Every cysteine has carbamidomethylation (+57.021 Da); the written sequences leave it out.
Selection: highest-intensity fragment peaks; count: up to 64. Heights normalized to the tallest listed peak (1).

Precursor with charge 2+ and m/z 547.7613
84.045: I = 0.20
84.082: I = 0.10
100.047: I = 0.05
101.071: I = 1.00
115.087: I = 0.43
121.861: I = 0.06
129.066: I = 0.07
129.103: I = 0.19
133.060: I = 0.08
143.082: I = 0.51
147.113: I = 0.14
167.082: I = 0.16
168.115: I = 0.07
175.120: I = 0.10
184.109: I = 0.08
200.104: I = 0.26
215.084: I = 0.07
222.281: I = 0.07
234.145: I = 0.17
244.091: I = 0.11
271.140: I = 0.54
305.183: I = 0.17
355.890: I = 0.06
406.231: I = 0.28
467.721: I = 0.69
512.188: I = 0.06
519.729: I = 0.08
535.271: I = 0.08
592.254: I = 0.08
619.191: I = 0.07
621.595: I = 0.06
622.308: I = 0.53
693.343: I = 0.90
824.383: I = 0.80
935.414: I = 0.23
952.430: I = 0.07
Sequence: AAQMASETASK (99%)
Mods: none; Theoretical neutral mass: 1093.5074 Da; Precursor mass error: +0.6 ppm; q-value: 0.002; From protein: Small ribosomal subunit protein uS11 (rpsK, P66356); Residues: 62-72; Protein's organism: Staphylococcus aureus; Observed mass: 1093.508 Da; Cleavage: one end was not made by the enzyme; Order not fixed by the main ion series: none
Interpreted peaks: immonium E-H2O = 84.045 | immonium K-NH3 = 84.082 | immonium Q = 101.071 | a2 = 115.087 | y1-H2O = 129.103 | b2 = 143.082 | y1 = 147.113 | internal AQ = 200.104 | y2 = 234.145 | b3 = 271.140 | y3 = 305.183 | y4 = 406.231 | y9-H2O++ = 467.721 | y5 = 535.271 | y6 = 622.308 | y7 = 693.343 | y8 = 824.383 | y9-NH3 = 935.414 | y9 = 952.430

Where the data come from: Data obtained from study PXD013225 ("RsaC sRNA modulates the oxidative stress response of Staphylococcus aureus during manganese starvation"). Sample from Staphylococcus aureus. Sample details: material: cytoplasmic proteins; method: label-free nanoLC-MS/MS. The enzyme used for digestion was trypsin.